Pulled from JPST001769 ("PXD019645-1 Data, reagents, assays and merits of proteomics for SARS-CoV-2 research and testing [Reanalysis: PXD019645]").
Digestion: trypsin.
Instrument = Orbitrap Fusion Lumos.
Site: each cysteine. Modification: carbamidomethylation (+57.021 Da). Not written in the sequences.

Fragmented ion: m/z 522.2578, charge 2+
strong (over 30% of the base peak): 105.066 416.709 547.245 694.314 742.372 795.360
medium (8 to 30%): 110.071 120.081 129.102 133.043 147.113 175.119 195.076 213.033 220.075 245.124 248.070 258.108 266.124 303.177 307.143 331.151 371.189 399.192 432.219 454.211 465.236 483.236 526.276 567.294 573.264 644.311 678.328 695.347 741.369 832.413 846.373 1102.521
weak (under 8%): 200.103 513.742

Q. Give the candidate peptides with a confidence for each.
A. NPHQLFCK (prob. 99%)

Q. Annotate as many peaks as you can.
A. {"y6^2": 416.709, "y5": 695.347, "y2": 307.143, "H immonium": 110.071, "y7^2": 465.236, "y4": 567.294, "y1-H2O": 129.102, "y6": 832.413, "y1": 147.113, "y5-NH3": 678.328, "b3-H2O": 331.151, "C(cam) immonium": 133.043, "b2-NH3": 195.076, "F immonium": 120.081, "y3": 454.211, "internal HQLF": 526.276, "precursor-NH3^2": 513.742}